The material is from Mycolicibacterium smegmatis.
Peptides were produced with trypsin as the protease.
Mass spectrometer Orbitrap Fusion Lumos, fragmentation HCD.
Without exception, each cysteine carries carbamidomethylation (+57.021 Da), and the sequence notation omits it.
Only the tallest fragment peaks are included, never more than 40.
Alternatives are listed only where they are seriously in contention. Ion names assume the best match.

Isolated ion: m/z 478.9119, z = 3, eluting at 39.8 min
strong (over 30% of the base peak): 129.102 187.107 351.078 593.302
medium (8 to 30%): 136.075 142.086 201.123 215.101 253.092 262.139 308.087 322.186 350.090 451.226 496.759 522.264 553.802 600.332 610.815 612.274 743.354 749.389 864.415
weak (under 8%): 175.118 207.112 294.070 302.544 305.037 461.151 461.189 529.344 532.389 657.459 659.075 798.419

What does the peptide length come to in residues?
Residues: 13.

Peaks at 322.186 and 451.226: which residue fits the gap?
The gap comes to 129.040. The residue that fits is glutamate (E), residue mass 129.043.

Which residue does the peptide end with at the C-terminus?
R (arginine).

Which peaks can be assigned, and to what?
175.118 [y1], 322.186 [y2], 451.226 [y3], 522.264 [y4], 593.302 [y5], 749.389 [y7], 864.415 [y8], 496.759 [y9^2], 610.815 [y11^2], 215.101 [b2], 743.354 [b7], 187.107 [a2]

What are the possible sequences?
DVDLKDGVAAEFR (prob. 0.99)

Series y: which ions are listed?
y1, y2, y3, y4, y5, y7, y8, y9 and y11.

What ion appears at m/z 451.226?
At m/z 451.226: y3, corresponding to the last 3 residues (EFR), charge 1+.

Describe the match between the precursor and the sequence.
theoretical_mz=478.9123; error=-0.8 ppm.

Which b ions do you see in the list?
b2 and b7.